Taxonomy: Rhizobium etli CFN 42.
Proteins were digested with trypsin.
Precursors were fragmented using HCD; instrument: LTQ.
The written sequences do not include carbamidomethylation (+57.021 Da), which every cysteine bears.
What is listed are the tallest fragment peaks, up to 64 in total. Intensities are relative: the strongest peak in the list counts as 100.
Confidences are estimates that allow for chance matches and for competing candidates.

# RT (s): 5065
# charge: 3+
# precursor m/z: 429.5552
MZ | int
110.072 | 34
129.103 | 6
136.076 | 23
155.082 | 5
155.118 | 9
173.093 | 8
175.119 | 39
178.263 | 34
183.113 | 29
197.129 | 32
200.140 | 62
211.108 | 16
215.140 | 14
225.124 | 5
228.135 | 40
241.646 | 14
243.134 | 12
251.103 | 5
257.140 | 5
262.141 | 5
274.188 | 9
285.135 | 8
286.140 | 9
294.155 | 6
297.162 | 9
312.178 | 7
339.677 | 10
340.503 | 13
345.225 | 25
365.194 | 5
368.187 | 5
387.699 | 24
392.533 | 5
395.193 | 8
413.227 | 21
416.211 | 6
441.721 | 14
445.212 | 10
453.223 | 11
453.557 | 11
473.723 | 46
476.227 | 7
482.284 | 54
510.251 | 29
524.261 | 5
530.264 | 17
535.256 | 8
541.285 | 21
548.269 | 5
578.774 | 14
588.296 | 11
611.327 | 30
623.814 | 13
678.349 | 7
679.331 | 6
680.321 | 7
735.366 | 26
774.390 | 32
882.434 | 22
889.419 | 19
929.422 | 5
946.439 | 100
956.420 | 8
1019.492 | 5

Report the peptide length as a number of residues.
A total of 11 residues.

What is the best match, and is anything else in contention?
INIGDYEHAVR
Conf.: very high, 99%

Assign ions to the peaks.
[(946.439, "y8"), (200.140, "a2"), (482.284, "y4"), (473.723, "y8^2"), (228.135, "b2"), (175.119, "y1"), (110.072, "imm(H)"), (774.390, "y6"), (611.327, "y5"), (345.225, "y3"), (387.699, "y6^2"), (136.076, "imm(Y)"), (889.419, "y7"), (530.264, "y9^2"), (211.108, "b2-17"), (241.646, "y4^2"), (578.774, "y10-17^2"), (445.212, "y7^2"), (274.188, "y2"), (297.162, "y5-18^2"), (286.140, "int. IGD")]

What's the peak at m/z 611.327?
Peak at m/z 611.327, assigned y5: the last 5 residues (EHAVR), charge 1+.

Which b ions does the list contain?
b2.

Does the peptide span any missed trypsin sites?
Zero missed sites.